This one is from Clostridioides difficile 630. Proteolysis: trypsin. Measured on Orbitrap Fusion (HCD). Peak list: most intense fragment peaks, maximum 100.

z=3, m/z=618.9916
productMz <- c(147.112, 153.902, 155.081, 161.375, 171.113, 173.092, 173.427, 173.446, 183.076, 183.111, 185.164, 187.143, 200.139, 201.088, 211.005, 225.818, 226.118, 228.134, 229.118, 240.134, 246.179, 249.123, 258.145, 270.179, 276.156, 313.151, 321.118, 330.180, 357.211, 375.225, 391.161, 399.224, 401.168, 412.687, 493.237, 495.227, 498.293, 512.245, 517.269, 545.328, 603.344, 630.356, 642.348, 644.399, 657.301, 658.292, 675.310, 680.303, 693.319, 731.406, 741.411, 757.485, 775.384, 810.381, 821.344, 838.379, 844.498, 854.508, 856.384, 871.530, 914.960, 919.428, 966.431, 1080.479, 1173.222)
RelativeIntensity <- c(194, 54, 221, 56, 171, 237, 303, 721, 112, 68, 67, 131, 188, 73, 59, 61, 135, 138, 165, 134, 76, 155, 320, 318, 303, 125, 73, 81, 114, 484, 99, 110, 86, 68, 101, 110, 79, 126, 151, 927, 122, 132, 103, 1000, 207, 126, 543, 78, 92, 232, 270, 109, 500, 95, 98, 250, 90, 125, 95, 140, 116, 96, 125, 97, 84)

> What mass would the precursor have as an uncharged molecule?
M = (m/z − 1.00728) × 3 = 1853.953 Da.

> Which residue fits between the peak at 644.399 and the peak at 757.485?
Gap: 113.086 | Match: leucine or isoleucine (L/I) | Residue mass: 113.084

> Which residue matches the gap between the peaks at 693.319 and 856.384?
Taking the difference yields 163.065, in agreement with tyrosine (Y), residue mass 163.063.

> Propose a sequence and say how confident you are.
EASNKYYQNIVGIVEK 99%

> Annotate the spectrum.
{"147.11": "y1", "171.11": "int(GI)", "173.09": "a2", "183.08": "b2-H2O", "200.14": "int(NI-CO)", "201.09": "b2", "228.13": "int(NI)", "229.12": "int(VE)", "258.15": "y2-H2O", "270.18": "int(IVG)", "276.16": "y2", "330.18": "int(SNK)", "357.21": "y3-H2O", "375.23": "y3", "399.22": "int(GIVE)", "512.25": "b5-H2O", "545.33": "y5", "644.40": "y6", "675.31": "b6-H2O", "693.32": "b6", "757.49": "y7", "838.38": "b7-H2O", "854.51": "y8-NH3", "856.38": "b7", "871.53": "y8", "966.43": "b8-H2O", "1080.48": "b9-H2O"}

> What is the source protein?
Pyruvate:ferredoxin oxidoreductase (pfo, Q183B6), residues 230 to 245.

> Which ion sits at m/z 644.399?
Peak m/z 644.399 -> y6: the last 6 residues (VGIVEK), charge 1+.

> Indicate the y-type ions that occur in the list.
y1, y2, y3, y5, y6, y7 and y8.